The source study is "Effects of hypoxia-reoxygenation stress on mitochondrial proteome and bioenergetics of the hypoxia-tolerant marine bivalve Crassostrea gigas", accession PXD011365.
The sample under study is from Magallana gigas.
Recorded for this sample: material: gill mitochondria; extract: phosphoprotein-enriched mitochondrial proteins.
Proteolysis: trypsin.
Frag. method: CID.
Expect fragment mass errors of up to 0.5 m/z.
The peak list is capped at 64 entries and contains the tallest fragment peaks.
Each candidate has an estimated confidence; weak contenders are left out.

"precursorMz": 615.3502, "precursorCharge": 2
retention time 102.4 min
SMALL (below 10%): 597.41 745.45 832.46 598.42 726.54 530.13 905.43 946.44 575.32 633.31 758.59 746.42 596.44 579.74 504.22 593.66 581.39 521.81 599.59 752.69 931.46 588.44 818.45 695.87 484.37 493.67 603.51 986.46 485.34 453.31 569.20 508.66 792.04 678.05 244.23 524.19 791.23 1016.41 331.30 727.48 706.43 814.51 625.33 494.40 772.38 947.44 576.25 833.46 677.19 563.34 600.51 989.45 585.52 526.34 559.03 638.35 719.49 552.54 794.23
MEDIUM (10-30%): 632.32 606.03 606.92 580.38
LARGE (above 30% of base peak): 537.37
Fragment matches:
- 244.23: y2+
- 331.30: y3+
- 575.32: y5+
- 632.32: y6+
- 745.45: y7+
- 832.46: y8+
- 946.44: y9+
- 986.46: b10+
- 814.51: y8-H2O+
- 580.38: b6-H2O+
- 638.35: b7-NH3+
- 606.03: precursor-H2O++
- 576.25: y5+ isotope
- 633.31: y6+ isotope
- 746.42: y7+ isotope
- 833.46: y8+ isotope
- 947.44: y9+ isotope
Rank 1: LGLNSLGPFSPK
Estimated probability: 0.99
Other candidates: none
Chemical formula: C57H92N14O16
Precursor mass error: +3.5 ppm
Intensity explained: 29%
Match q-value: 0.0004
Measured neutral mass: 1228.686 Da